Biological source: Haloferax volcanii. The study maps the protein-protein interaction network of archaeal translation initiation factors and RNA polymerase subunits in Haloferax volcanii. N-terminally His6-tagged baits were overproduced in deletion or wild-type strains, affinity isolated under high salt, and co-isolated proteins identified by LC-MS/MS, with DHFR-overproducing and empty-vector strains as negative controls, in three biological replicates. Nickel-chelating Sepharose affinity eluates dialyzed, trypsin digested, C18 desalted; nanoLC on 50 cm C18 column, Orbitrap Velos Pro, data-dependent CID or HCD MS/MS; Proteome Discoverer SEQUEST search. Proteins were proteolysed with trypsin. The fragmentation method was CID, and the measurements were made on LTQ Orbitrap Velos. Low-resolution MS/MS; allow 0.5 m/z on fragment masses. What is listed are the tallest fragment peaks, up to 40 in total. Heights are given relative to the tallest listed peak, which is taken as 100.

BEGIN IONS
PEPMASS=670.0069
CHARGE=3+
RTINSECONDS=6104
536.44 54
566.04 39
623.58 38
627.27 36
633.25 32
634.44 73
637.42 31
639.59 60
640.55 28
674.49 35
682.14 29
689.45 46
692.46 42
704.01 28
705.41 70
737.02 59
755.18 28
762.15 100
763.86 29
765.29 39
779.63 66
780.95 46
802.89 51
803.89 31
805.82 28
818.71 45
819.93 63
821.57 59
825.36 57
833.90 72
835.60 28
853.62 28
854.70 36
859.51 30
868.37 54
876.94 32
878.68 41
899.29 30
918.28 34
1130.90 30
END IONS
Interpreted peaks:
mz,ion
536.44,y4
779.63,y6 +NE
878.68,y7 +V
833.90,y14^2+
674.49,b7
1130.90,b11
566.04,b11^2+
737.02,b14^2+ +VNE
818.71,b15^2+ +Y
868.37,b16^2+ +V
Hits:
1) AAAEPAYEVEVVNEYVVR (prob. 0.90)
PTMs: none | Chemical formula: C90H138N22O30 | Theoretical neutral mass: 2006.9949 Da | Precursor mass error: +2.0 ppm | Intensity explained: 28% | Bond coverage: 7 of 17 | Organism: Haloferax volcanii | Measured neutral mass: 2006.999 Da